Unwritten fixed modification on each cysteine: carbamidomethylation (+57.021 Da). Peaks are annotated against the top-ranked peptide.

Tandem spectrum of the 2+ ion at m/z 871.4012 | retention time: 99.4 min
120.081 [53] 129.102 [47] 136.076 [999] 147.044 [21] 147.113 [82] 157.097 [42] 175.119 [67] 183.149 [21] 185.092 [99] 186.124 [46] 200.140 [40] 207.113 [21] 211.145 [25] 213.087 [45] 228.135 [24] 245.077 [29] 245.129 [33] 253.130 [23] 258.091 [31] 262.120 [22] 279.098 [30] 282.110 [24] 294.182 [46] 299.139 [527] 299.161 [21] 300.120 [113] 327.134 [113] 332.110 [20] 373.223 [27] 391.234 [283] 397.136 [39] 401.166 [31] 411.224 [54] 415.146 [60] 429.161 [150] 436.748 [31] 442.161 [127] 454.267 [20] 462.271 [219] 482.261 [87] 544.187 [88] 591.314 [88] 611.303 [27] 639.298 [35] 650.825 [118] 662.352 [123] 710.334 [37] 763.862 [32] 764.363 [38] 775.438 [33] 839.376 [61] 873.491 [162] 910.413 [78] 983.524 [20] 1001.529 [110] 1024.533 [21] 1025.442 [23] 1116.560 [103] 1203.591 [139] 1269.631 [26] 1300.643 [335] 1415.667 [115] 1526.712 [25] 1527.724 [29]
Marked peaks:
| m/z | ion |
|---|---|
| 120.08 | immonium F |
| 129.10 | y1-H2O |
| 136.08 | immonium Y |
| 147.11 | y1 |
| 157.10 | int(PS-CO) |
| 183.15 | int(PI-CO) |
| 185.09 | int(PS) |
| 211.15 | int(PI) |
| 213.09 | int(DP) |
| 245.08 | int(DE) |
| 245.13 | int(PF) |
| 279.10 | int(YD) |
| 282.11 | int(DPS-H2O) |
| 294.18 | y2 |
| 299.14 | a2 |
| 300.12 | int(DPS) |
| 327.13 | b2 |
| 332.11 | int(SDE) |
| 373.22 | y3-H2O |
| 391.23 | y3 |
| 411.22 | int(EPIA) |
| 415.15 | int(DPSD) |
| 429.16 | int(PSDE) |
| 436.75 | y8++ |
| 442.16 | b3 |
| 462.27 | y4 |
| 482.26 | int(PIAEA) |
| 591.31 | y5 |
| 639.30 | int(PSDEPI) |
| 650.83 | y12++ |
| 662.35 | y6 |
| 775.44 | y7 |
| 983.52 | y9-H2O |
| 1001.53 | y9 |
| 1116.56 | y10 |
| 1203.59 | y11 |
| 1300.64 | y12 |
| 1415.67 | y13 |
Interpretation: YYDPSDEPIAEAPFK
Posterior probability: 99%
Elemental formula: C81H112N16O27
Monoisotopic mass: 1740.7883 Da
Source protein: Mitogen-activated protein kinase 1 (MAPK1, P28482)
Organism: Homo sapiens
Cleavage: one end was not made by the enzyme
Residues the ladder does not order: none

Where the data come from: This sample is of Homo sapiens origin. Sample conditions: strain: MOLM-14; material: cells; genotype: NRAS G12C; extract: multiplexed kinase inhibitor bead enrichment. Proteolysis was carried out with trypsin. Instrument: Q Exactive HF (fragmentation by HCD).